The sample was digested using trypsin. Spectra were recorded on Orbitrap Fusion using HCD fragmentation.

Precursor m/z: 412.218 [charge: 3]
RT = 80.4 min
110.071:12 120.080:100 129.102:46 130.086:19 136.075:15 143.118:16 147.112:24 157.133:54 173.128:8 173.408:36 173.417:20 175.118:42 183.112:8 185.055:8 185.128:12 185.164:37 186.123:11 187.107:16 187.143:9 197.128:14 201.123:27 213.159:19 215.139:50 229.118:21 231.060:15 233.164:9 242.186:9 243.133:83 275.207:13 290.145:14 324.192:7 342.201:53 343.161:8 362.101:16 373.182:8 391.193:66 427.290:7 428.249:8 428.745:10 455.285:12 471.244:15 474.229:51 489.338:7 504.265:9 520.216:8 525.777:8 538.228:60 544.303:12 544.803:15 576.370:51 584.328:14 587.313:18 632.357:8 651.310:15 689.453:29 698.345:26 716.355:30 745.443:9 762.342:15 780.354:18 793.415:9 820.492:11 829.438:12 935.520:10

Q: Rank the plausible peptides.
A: IEVIEIM(ox)TDR
Probability: 99%

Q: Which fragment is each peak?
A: 175.118 (y1), 290.145 (y2), 391.193 (y3), 538.228 (y4), 651.310 (y5), 780.354 (y6), 243.133 (b2), 342.201 (b3), 455.285 (b4), 584.328 (b5), 373.182 (y3-18), 474.229 (y4-64), 520.216 (y4-18), 587.313 (y5-64), 716.355 (y6-64), 762.342 (y6-18), 829.438 (y7-64), 324.192 (b3-18), 215.139 (a2), 427.290 (a4), 471.244 (int. EVIE)

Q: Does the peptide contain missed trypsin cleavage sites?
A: None were missed.

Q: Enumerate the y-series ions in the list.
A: y1, y2, y3, y4, y5 and y6.

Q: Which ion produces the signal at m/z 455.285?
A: The peak at m/z 455.285 belongs to b4, i.e. the first 4 residues (IEVI), charge 1+.